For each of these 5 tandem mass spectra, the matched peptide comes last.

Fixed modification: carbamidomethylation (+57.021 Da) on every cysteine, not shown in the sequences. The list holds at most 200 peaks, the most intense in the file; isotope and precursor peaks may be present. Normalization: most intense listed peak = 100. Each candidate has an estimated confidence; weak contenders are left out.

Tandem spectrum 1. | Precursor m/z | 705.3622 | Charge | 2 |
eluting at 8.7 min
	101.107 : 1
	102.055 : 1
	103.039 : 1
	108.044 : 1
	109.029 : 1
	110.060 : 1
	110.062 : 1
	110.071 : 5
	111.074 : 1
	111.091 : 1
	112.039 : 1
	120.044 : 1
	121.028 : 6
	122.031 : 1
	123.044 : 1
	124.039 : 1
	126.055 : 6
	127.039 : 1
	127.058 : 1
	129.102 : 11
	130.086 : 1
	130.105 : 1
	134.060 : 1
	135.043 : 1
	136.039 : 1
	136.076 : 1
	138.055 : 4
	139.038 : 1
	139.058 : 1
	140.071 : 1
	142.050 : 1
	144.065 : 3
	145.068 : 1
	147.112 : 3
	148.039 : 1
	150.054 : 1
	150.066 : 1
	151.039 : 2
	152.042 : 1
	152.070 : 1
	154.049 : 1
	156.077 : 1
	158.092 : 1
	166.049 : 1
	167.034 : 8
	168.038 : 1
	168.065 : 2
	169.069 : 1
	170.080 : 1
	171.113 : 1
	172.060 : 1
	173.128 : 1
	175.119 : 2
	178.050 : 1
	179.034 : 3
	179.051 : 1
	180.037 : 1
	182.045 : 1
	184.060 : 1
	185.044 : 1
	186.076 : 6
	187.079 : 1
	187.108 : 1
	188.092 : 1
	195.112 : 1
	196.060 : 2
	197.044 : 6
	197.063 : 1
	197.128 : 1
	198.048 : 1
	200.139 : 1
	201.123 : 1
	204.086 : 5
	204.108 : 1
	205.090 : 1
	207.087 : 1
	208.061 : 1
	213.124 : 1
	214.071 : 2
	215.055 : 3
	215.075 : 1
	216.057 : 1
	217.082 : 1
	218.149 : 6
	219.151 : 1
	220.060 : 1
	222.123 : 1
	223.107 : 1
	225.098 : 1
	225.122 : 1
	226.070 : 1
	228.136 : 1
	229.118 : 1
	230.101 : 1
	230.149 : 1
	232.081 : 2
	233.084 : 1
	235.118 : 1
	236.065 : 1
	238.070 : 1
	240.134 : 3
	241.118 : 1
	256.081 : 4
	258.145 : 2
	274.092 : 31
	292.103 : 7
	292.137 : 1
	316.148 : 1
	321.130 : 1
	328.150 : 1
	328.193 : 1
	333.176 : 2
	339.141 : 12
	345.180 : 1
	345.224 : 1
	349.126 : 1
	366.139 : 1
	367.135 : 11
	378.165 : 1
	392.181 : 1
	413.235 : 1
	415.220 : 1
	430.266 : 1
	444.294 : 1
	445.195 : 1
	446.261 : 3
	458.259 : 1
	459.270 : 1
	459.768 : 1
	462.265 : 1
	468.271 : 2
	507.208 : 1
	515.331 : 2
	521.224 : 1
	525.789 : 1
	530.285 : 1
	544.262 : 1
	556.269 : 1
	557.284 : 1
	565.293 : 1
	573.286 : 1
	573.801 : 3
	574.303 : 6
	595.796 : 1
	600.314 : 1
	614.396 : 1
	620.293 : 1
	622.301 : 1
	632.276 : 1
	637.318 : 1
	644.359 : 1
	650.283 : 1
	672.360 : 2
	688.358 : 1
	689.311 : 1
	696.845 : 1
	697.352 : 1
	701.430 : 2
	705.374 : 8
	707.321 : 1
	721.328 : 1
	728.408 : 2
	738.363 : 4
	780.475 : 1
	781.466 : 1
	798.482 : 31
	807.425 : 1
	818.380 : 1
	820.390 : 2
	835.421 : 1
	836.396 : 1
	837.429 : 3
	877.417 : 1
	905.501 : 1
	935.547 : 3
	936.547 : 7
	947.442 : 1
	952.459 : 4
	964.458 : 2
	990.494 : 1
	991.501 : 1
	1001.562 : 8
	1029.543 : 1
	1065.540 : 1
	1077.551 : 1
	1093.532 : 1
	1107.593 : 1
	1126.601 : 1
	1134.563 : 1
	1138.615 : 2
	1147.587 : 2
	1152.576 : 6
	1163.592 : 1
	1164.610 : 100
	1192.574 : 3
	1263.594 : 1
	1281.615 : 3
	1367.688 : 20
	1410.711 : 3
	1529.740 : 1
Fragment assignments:
ion	m/z
y1+ +K	147.112
y2+ +A	218.149
y3+ +D	333.176
y4+ +L	446.261
y6+ +YE	738.363
y7+ +V	837.429
y8+ +D	952.459
y9+ +L	1065.540
y10+ +S	1152.576
y11+ +E	1281.615
b2+ +KE	258.145
b3+ +S	345.180
b4+ +L	458.259
b5+ +D	573.286
b6+ +V	672.360
b7+ +Y	835.421
b8+ +E	964.458
b9+ +L	1077.551
b10+ +D	1192.574
b11+ +A	1263.594
y1-H2O+	129.102
y1-NH3+	130.086
y2-H2O+	200.139
y2-NH3+	201.123
y3-NH3+	316.148
y5-H2O+	557.284
y6-NH3+	721.328
y10-H2O+	1134.563
b2-H2O+	240.134
b2-NH3+	241.118
b3-NH3+	328.150
b5-NH3+	556.269
b7-NH3+	818.380
b8-NH3+	947.442
a1+	101.107
a2+	230.149
a4+	430.266
a6+	644.359
a7+	807.425
prec-NH3++	696.845
immonium E	102.055
immonium Y	136.076
y1-H2O+ iso1	130.105
y2+ iso1	219.151
prec-NH3++ iso1	697.352
Assignment: KESLDVYELDAK (confidence 0.90)
Mods: none
Elemental formula: C62H100N14O23
Calculated mass: 1408.7086 Da
Mass error: +0.9 ppm
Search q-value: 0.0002

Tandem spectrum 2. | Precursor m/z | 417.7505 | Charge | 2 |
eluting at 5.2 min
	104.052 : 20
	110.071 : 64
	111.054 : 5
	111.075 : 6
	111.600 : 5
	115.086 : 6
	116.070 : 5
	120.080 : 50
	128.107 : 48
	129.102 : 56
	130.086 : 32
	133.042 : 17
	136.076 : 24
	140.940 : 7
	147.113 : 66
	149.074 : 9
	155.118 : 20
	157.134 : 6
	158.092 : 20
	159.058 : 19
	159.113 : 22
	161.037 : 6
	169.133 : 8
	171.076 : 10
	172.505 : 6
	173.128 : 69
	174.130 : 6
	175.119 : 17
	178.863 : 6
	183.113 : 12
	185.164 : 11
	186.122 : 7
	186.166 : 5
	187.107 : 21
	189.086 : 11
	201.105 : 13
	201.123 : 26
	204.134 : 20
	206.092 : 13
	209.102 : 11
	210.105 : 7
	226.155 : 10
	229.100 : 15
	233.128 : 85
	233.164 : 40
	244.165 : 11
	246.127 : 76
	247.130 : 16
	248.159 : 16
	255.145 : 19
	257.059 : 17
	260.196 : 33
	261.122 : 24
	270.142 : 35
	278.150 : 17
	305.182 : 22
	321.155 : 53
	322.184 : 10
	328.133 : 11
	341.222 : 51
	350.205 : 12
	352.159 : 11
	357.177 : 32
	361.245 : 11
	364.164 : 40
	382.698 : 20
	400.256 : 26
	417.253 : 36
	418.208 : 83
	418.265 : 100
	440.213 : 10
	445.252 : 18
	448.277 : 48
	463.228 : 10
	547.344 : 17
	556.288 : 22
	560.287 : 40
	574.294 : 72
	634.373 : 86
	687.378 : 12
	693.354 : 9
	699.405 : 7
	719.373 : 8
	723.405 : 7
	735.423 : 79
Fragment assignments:
ion	m/z
y1+ +K	147.113
y2+ +L	260.196
y3+ +T	361.245
y4+ +S	448.277
y5+ +V	547.344
y6+ +S	634.373
y7+ +T	735.423
b2+ +VT	201.123
y1-H2O+	129.102
y1-NH3+	130.086
b2-H2O+	183.113
b3-H2O+	270.142
a2+	173.128
a2+ iso1	174.130
Assignment: VTSVSTLK (confidence 0.99)
Mods: none
Elemental formula: C36H67N9O13
Calculated mass: 833.4858 Da
Mass error: +0.7 ppm
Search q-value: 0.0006

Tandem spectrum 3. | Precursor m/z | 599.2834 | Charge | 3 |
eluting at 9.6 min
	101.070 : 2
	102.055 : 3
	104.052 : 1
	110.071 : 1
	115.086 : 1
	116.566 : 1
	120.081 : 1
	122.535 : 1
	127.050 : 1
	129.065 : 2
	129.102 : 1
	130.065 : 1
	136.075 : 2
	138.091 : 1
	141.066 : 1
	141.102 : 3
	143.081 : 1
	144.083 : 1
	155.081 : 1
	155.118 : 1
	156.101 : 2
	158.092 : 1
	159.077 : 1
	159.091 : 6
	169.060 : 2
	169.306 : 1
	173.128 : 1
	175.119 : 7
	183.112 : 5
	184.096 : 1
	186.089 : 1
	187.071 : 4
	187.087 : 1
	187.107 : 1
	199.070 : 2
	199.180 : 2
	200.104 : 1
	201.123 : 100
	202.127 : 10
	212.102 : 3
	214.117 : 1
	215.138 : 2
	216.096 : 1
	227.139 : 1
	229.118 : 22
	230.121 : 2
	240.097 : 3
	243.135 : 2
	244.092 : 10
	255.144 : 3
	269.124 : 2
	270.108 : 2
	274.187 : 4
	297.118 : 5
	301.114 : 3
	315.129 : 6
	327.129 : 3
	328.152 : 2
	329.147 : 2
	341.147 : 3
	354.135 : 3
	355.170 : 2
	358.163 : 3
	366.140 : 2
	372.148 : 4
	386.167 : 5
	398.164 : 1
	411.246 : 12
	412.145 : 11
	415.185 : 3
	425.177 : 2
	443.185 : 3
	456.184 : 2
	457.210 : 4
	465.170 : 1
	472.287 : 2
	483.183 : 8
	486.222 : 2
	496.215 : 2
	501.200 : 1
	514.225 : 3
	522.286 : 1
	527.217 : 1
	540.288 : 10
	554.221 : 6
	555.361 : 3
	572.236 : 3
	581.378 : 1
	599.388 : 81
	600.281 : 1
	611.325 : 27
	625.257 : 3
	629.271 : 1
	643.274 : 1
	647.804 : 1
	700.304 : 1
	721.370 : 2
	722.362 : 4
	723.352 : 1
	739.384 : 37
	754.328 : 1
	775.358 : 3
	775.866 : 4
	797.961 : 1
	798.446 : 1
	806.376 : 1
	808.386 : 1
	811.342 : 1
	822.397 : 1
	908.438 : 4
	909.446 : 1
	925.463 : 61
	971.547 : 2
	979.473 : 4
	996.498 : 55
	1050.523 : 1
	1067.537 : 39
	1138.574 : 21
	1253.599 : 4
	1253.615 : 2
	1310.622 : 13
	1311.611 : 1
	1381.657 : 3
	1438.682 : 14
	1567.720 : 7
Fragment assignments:
ion	m/z
y1+ +R	175.119
y2+ +V	274.187
y3+ +H	411.246
y4+ +E	540.288
y5+ +A	611.325
y6+ +Q	739.384
y7+ +W	925.463
y8+ +A	996.498
y9+ +A	1067.537
y10+ +A	1138.574
y11+ +D	1253.599
y12+ +G	1310.622
y13+ +A	1381.657
y14+ +G	1438.682
y15+ +E	1567.720
b2+ +DL	229.118
b3+ +E	358.163
b4+ +G	415.185
b5+ +A	486.222
y1-NH3+	158.092
y6-H2O+	721.370
y6-NH3+	722.362
y7-NH3+	908.438
y8-NH3+	979.473
y15-H2O++	775.358
a2+	201.123
int. AA-CO	115.086
int. GA	129.065
int. AA	143.081
int. EG-CO	159.077
int. EG-H2O	169.060
int. GAG	186.089
int. EG	187.071
int. QA	200.104
int. AAA	214.117
int. LE-CO	215.138
int. LE	243.135
int. AGD	244.092
int. GAGD	301.114
int. EGAG	315.129
int. QAE	329.147
immonium Q	101.070
immonium E	102.055
immonium H	110.071
immonium W	159.091
a2+ iso1	202.127
b2+ iso1	230.121
y15-H2O++ iso1	775.866
y7-NH3+ iso1	909.446
Assignment: DLEGAGDAAAWQAEHVR (confidence 0.99)
Mods: none
Elemental formula: C76H114N24O27
Calculated mass: 1794.8285 Da
Mass error: -0.1 ppm
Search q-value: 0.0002

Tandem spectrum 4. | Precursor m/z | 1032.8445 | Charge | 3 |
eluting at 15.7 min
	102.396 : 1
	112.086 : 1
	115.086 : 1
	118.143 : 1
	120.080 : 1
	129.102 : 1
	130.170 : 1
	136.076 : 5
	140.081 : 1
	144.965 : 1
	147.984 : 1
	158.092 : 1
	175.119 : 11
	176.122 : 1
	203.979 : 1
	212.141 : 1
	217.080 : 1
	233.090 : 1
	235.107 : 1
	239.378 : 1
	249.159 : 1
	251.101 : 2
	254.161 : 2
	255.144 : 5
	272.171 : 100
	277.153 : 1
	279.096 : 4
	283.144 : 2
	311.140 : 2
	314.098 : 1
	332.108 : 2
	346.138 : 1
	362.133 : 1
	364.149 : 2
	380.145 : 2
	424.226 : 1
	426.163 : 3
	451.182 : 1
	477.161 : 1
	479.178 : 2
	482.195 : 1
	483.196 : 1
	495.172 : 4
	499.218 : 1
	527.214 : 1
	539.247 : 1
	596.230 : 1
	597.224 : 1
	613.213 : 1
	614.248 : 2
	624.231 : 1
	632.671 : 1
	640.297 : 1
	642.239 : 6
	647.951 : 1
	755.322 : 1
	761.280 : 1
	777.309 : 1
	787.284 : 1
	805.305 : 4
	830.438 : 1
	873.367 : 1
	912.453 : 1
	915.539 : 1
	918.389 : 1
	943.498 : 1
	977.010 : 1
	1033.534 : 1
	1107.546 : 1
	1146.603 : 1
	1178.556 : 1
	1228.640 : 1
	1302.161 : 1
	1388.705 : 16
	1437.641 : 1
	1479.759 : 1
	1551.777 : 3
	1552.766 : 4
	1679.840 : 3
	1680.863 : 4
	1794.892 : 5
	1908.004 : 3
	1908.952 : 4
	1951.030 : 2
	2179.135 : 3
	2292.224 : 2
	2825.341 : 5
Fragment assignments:
ion	m/z
y1+ +R	175.119
y2+ +P	272.171
y14++	830.438
y16+ +KY	1951.030
y18+ +LD	2179.135
y19+ +I	2292.224
y19++	1146.603
b2+ +YD	279.096
b3+ +T	380.145
b4+ +D	495.172
b5+ +F	642.239
b6+ +Y	805.305
b7+ +I	918.389
b11+	1437.641
b23+	2825.341
y1-NH3+	158.092
y2-H2O+	254.161
y2-NH3+	255.144
b3-H2O+	362.133
b4-H2O+	477.161
b5-H2O+	624.231
b6-H2O+	787.284
a2+	251.101
a5+	614.248
a6+	777.309
int. DT	217.080
int. YI-CO	249.159
int. YI	277.153
int. FY-CO	283.144
int. FY	311.140
int. DTD-H2O	314.098
int. DTD	332.108
int. TDF-H2O	346.138
int. TDF	364.149
int. FYI	424.226
int. DFY	426.163
int. DTDF	479.178
int. TDFY	527.214
int. DFYI	539.247
immonium R-NH3	112.086
immonium F	120.080
immonium Y	136.076
y1+ iso1	176.122
Assignment: YDTDFYILDKYPLAVRPFYTMPDPR (confidence 0.90)
Mods: none
Elemental formula: C147H210N32O40S
Calculated mass: 3095.5103 Da
Mass error: +0.4 ppm
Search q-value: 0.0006

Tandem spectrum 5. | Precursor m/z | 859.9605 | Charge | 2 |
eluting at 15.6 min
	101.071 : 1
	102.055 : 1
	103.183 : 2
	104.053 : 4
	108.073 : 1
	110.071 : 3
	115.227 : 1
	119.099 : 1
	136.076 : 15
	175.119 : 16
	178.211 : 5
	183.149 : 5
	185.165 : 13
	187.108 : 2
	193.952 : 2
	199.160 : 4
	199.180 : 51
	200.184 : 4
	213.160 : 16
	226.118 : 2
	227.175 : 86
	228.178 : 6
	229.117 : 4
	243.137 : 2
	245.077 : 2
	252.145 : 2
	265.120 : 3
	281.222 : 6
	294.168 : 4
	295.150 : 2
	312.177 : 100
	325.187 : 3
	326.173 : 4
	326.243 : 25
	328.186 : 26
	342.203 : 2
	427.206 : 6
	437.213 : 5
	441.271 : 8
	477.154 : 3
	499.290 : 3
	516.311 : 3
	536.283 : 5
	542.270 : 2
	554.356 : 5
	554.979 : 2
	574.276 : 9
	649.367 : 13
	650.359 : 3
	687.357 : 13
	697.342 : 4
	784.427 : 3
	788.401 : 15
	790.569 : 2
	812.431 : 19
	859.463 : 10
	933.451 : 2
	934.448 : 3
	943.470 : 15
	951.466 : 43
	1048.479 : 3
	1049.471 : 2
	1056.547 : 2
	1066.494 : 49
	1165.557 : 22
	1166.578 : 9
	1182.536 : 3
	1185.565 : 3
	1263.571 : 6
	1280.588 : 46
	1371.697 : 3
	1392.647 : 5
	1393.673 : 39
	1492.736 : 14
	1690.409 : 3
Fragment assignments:
ion	m/z
y1+ +R	175.119
y2+ +H	312.177
y3+ +D	427.206
y4+ +F	574.276
y5+ +L	687.357
y6+ +T	788.401
y7+ +Y	951.466
y8+ +D	1066.494
y9+ +V	1165.557
y10+ +D	1280.588
y11+ +L	1393.673
y11++	697.342
y12+ +V	1492.736
b2+ +LL	227.175
b3+ +V	326.243
b5+ +LD	554.356
y2-H2O+	294.168
y2-NH3+	295.150
y7-H2O+	933.451
y7-NH3+	934.448
y8-H2O+	1048.479
y10-NH3+	1263.571
a2+	199.180
int. LV-CO	185.165
int. LV	213.160
int. LD	229.117
int. YT	265.120
int. VLD	328.186
int. LVLD	441.271
immonium H	110.071
immonium Y	136.076
a2+ iso1	200.184
b2+ iso1	228.178
Assignment: LLVLDVDYTLFDHR (confidence 0.99)
Mods: none
Elemental formula: C80H123N19O23
Calculated mass: 1717.9039 Da
Mass error: +1.5 ppm
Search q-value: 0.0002

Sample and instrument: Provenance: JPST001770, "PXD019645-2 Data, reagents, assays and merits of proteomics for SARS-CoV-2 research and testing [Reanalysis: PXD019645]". Digestion of the proteins employed trypsin. Instrument for these spectra: Orbitrap Fusion Lumos.